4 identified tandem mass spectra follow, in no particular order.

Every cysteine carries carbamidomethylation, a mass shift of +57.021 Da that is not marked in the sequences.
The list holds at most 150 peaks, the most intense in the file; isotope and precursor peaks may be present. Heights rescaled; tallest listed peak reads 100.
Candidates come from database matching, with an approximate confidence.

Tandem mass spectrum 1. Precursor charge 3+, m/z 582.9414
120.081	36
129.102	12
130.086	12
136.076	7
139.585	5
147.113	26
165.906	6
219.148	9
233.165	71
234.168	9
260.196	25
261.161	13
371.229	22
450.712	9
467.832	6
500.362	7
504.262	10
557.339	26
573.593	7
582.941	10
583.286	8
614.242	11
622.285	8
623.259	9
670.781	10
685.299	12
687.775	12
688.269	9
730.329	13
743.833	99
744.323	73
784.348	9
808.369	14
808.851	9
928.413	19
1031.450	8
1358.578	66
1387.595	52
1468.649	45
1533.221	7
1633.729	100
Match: IFVGGLSSEISDDEIK, carrying a calcium ion in place of two protons (+37.947 Da) at an undetermined site
Assignment confidence: strong, 90%
Assignments: 120.081 imm. F, 129.102 y1-H2O, 130.086 y1-NH3, 147.113 y1, 233.165 a2, 234.168 a2 13C, 260.196 y2, 261.161 b2, 371.229 y3-H2O, 504.262 y4, 582.941 p³⁺, 685.299 y13-H2O²⁺, 743.833 y14²⁺, 808.369 y15-H2O²⁺, 808.851 y15-NH3²⁺, 928.413 b9, 1358.578 b13, 1387.595 y13, 1468.649 y14-H2O, 1633.729 y15

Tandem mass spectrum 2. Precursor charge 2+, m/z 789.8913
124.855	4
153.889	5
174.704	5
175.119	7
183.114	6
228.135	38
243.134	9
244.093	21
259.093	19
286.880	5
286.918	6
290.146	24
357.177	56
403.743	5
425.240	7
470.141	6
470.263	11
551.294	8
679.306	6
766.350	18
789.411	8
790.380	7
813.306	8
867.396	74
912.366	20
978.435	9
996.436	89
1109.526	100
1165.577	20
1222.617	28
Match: LNELLETSNFQN(+0.98)R
Assignment confidence: strong, 90%
Alternatives: LNELLETSN(+0.98)FQNR [very weak, 5%]
These differ only in where the modification sits.
Modified residues: deamidation on N12; Monoisotopic mass: 1577.7686 Da; Matched intensity: 77%; Order not fixed by the main ion series: L1-N2, S8-Q11
Assignments (top candidate): 175.119 y1, 228.135 b2, 243.134 int(EL), 244.093 int(NE), 290.146 y2, 357.177 b3, 470.263 b4, 766.350 y6, 867.396 y7, 978.435 y8-H2O, 996.436 y8, 1109.526 y9, 1222.617 y10

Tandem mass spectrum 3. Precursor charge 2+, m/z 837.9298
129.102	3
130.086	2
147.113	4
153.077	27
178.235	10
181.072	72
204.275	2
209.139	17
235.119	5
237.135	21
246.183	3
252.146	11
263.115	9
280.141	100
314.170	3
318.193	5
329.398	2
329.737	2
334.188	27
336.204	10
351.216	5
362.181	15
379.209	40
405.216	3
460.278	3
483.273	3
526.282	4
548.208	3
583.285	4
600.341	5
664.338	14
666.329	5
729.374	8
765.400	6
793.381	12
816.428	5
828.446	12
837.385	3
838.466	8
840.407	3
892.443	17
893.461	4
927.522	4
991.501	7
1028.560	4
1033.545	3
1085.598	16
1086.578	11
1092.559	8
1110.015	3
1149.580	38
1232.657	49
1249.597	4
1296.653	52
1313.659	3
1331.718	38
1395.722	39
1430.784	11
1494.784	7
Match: (+43.01)-HVVFGTVVEGM(+15.99)DVVK
Assignment confidence: strong, 90%
Modified residues: carbamylation on the N-terminus and oxidation on M11; Monoisotopic mass: 1673.8447 Da; Matched intensity: 75%; Order not fixed by the main ion series: G10-M11, D12-V13
Assignments: 129.102 y1-H2O, 130.086 y1-NH3, 147.113 y1, 153.077 a1, 181.072 b1, 246.183 y2, 252.146 a2, 280.141 b2, 314.170 int(DVV), 351.216 a3, 379.209 b3, 405.216 int(VFGT), 460.278 y4, 526.282 b4, 664.338 y6, 666.329 b6-H2O, 729.374 y7-CH4SO, 765.400 b7-H2O, 793.381 y7, 828.446 y8-CH4SO, 892.443 y8, 927.522 y9-CH4SO, 991.501 y9, 1028.560 y10-CH4SO, 1092.559 y10, 1149.580 y11, 1232.657 y12-CH4SO, 1296.653 y12, 1331.718 y13-CH4SO, 1395.722 y13, 1430.784 y14-CH4SO, 1494.784 y14

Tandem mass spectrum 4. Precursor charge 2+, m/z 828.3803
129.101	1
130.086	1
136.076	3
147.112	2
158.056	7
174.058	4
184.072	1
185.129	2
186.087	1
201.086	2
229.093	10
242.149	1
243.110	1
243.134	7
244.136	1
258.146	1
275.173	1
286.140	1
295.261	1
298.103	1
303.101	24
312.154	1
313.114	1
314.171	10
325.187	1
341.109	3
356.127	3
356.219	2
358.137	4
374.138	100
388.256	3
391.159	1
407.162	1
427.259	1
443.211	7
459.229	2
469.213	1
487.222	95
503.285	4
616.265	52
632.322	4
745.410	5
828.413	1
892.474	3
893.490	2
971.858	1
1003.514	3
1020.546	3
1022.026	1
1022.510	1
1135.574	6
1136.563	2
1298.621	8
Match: (+43.01)-NAEYDQFLEDLQK
Assignment confidence: strong, 85%
Modified residues: carbamylation on the N-terminus; Monoisotopic mass: 1654.7475 Da; Matched intensity: 18%; Order not fixed by the main ion series: none
Assignments: 129.101 y1-H2O, 130.086 y1-NH3, 136.076 imm. Y, 147.112 y1, 158.056 b1, 229.093 b2, 258.146 y2-NH3, 275.173 y2, 341.109 b3-NH3, 358.137 b3, 388.256 y3, 503.285 y4, 632.322 y5, 745.410 y6, 892.474 y7, 1003.514 y8-NH3, 1020.546 y8, 1135.574 y9, 1298.621 y10

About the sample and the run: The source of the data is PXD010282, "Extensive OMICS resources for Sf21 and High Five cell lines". The study covers Spodoptera frugiperda and Trichoplusia ni. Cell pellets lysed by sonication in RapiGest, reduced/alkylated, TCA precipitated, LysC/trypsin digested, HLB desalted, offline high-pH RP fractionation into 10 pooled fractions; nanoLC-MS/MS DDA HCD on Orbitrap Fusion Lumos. Digestion: trypsin. Peaks come from MaxQuant's processed lists, in which most multiply charged fragments are given as 1+.